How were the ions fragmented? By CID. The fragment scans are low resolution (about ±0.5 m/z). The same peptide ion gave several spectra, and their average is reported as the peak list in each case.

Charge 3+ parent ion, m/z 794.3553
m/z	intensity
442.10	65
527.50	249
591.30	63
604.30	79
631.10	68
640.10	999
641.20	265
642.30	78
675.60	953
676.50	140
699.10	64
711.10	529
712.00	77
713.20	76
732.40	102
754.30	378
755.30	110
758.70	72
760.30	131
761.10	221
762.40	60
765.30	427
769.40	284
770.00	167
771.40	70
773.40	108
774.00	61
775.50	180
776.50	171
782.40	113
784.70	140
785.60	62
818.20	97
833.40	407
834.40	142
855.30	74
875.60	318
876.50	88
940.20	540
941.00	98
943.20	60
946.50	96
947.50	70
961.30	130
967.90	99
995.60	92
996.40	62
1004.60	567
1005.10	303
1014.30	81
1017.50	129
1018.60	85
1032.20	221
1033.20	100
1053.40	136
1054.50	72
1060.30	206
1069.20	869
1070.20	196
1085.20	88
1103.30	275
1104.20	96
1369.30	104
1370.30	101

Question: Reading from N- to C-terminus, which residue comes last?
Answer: It is lysine (K).

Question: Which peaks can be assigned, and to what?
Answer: 760.30 [y(6)], 527.50 [y(9)++ +PPV], 591.30 [y(10)++ +K], 640.10 [y(11)++ +P], 675.60 [y(12)++ +A], 711.10 [y(13)++ +A], 818.20 [y(15)++ +DV], 875.60 [y(16)++ +D], 940.20 [y(17)++ +E], 1004.60 [y(18)++ +E], 1069.20 [y(19)++ +E], 961.30 [b(8)], 1032.20 [b(9) +A], 1103.30 [b(10) +A], 995.60 [y(18)-H2O++], 943.20 [b(8)-H2O], 1014.30 [b(9)-H2O], 604.30 [a(5)], 1053.40 [y(9) or b(19)++], 1033.20 [b(9) iso1], 1104.20 [b(10) iso1]

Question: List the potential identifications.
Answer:
  DEEEEDDVAAPKPPVEPEEEK, probability 0.99

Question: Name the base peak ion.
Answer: The identity of the m/z 640.10 peak is y(11)++: the last 11 residues (PKPPVEPEEEK), charge 2+.

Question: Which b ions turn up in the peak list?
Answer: b8, b9 and b10.

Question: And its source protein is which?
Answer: Cytoplasmic dynein 1 intermediate chain 2 (Dync1i2, Q62871), residues 171 to 191.

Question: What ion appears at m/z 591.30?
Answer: m/z 591.30 corresponds to y(10)++, i.e. the last 10 residues (KPPVEPEEEK), charge 2+.